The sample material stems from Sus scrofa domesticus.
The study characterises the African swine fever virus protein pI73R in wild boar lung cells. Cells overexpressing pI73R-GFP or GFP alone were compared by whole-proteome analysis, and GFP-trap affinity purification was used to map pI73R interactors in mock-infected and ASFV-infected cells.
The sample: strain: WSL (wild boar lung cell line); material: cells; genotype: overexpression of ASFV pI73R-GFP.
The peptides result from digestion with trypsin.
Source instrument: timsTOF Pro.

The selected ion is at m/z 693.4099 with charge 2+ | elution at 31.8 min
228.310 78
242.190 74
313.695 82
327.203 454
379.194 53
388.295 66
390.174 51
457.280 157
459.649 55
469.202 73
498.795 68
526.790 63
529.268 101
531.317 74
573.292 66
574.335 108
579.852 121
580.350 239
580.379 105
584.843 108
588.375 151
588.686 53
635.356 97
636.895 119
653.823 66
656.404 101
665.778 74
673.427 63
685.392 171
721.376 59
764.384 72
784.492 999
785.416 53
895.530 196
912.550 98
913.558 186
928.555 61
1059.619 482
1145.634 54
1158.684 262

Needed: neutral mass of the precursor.
The calculation (m/z − 1.00728) × 2 returns 1384.805 Da.

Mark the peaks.
- y3, 388.30
- y5, 588.38
- y7, 784.49
- y8, 912.55
- y9, 1059.62
- y10, 1158.68
- y10++, 579.85
- b3, 327.20
- y8-NH3, 895.53

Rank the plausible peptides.
NLVFQPVAELKK
Reliability: firm